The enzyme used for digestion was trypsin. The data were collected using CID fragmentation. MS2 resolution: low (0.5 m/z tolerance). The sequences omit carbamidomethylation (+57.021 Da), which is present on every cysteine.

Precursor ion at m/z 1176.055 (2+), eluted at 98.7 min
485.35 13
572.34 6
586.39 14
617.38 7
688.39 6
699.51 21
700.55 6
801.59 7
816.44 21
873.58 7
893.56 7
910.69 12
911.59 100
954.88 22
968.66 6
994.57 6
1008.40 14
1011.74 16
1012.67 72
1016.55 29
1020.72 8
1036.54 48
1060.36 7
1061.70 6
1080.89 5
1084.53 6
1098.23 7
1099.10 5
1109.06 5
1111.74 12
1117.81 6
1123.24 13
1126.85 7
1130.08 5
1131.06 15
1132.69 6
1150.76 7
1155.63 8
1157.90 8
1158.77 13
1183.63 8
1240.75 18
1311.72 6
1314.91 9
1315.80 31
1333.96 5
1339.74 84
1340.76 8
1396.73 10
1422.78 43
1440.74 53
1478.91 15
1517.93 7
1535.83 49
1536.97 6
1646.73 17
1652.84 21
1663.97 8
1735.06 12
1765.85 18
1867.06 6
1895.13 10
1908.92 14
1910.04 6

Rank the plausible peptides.
VGYHCAQGYFGVTPDLTCLGK[+8.0142] - 99%

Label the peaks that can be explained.
- 485.35: y4+
- 586.39: y5+
- 617.38: b5+
- 688.39: b6+
- 699.51: y6+
- 700.55: y6+ isotope
- 816.44: b7+
- 873.58: b8+
- 893.56: y8-H2O+
- 911.59: y8+
- 994.57: y9-H2O+
- 1012.67: y9+
- 1016.55: y18++
- 1036.54: b9+
- 1098.23: y19++
- 1111.74: y10+
- 1117.81: y20-H2O++
- 1126.85: y20++
- 1150.76: y11-H2O+
- 1155.63: a10+
- 1183.63: b10+
- 1240.75: b11+
- 1311.72: a12+
- 1315.80: y12+
- 1339.74: b12+
- 1340.76: b12+ isotope
- 1422.78: b13-H2O+
- 1440.74: b13+
- 1478.91: y13+
- 1517.93: y14-H2O+
- 1535.83: y14+
- 1536.97: y14+ isotope
- 1652.84: b15+
- 1663.97: y15+
- 1735.06: y16+
- 1765.85: b16+
- 1867.06: b17+
- 1895.13: y17+

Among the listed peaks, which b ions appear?
b5, b6, b7, b8, b9, b10, b11, b12, b13, b15, b16 and b17.

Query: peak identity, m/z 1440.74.
The peak at m/z 1440.74 is b13+: the first 13 residues (VGYHCAQGYFGVT), charge 1+.

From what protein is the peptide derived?
Glutamate-1-semialdehyde 2,1-aminomutase 1 (hemL1, A6QHK1), residues 247 to 267.